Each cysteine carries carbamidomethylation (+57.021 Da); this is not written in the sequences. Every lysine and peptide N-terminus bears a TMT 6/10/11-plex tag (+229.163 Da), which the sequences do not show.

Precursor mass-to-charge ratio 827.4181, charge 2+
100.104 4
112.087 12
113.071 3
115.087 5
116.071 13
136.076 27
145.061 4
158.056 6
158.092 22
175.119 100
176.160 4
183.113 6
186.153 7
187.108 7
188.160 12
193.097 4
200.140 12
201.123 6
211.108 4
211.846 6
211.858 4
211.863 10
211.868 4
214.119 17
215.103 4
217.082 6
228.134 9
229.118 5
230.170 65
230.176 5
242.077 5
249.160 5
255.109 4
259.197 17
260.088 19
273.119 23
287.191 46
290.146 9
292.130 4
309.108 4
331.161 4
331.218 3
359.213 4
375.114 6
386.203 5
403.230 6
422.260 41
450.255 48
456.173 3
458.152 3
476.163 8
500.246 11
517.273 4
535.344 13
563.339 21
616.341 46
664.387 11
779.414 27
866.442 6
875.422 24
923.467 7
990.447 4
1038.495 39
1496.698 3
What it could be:
1. GYLTDSGDVNLDR | 99%
Modified residues: only the fixed ones
Precursor mass error: +0.5 ppm
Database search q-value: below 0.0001
Source protein: 5'-3' exoribonuclease 2 homolog (Rat1, Q9VM71)
Location: 378-390
Residues the ladder does not order: none
Annotation:
- immonium R-NH3, 112.087
- immonium Y, 136.076
- internal SG, 145.061
- y1-NH3, 158.092
- y1, 175.119
- internal DV-CO, 187.108
- internal NL-CO, 200.140
- internal LD-CO, 201.123
- internal VN, 214.119
- internal DV, 215.103
- internal TD, 217.082
- internal NL, 228.134
- internal LD, 229.118
- whole tag, 230.170
- internal DSG-H2O, 242.077
- a1, 259.197
- internal DSG, 260.088
- y2-NH3, 273.119
- b1, 287.191
- y2, 290.146
- internal DSGD, 375.114
- y3-NH3, 386.203
- y3, 403.230
- a2, 422.260
- b2, 450.255
- y4-NH3, 500.246
- y4, 517.273
- a3, 535.344
- b3, 563.339
- y5, 616.341
- b4, 664.387
- b5, 779.414
- b6, 866.442
- y8, 875.422
- b7, 923.467
- y9, 990.447
- b8, 1038.495

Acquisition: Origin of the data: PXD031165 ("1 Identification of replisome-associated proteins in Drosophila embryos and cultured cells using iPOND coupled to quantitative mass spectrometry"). This sample is of Drosophila melanogaster origin. The sample: material: whole embryos; time: 3-5 h after egg laying (post-MZT); extract: iPOND streptavidin pull-down of EdU-labelled nascent chromatin; multiplexed conditions: EdU pulse and thymidine chase replicates. Enzyme: trypsin. Fragmentation = HCD.